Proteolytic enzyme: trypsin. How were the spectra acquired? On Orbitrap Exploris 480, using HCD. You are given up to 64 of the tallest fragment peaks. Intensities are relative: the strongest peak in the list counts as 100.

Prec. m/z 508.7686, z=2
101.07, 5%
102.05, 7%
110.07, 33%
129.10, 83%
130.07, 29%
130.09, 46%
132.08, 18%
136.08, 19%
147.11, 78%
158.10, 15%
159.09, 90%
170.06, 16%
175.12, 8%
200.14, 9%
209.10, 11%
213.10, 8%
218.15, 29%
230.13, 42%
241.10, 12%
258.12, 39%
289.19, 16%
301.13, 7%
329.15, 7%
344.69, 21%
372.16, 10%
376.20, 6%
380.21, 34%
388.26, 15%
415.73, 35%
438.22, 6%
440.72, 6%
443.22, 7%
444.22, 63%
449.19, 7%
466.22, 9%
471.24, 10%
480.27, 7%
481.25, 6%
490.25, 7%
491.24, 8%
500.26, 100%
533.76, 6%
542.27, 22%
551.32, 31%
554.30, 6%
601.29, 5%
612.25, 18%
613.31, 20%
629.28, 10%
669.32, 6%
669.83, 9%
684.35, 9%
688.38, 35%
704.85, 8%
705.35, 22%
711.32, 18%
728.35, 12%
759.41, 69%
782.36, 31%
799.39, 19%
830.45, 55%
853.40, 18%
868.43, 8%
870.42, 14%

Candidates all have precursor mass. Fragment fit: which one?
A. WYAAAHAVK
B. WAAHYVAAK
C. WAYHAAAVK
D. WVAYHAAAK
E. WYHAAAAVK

It's B: WAAHYVAAK. How many b and y ions match? 4 for A, 17 for B, 9 for C, 8 for D and 6 for E.

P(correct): 99%
Interpreted peaks: 147.11 y1, 218.15 y2, 289.19 y3, 388.26 y4, 551.32 y5, 688.38 y6, 344.69 y6^2+, 759.41 y7, 380.21 y7^2+, 830.45 y8, 415.73 y8^2+, 258.12 b2, 466.22 b4, 629.28 b5, 728.35 b6, 799.39 b7, 870.42 b8, 129.10 y1-18, 130.09 y1-17, 200.14 y2-18, 230.13 a2, 438.22 a4, 601.29 a5, 500.26 p-17^2+, 209.10 int. AH, 301.13 int. HY, 372.16 int. AHY, 110.07 Imm-H, 136.08 Imm-Y, 159.09 Imm-W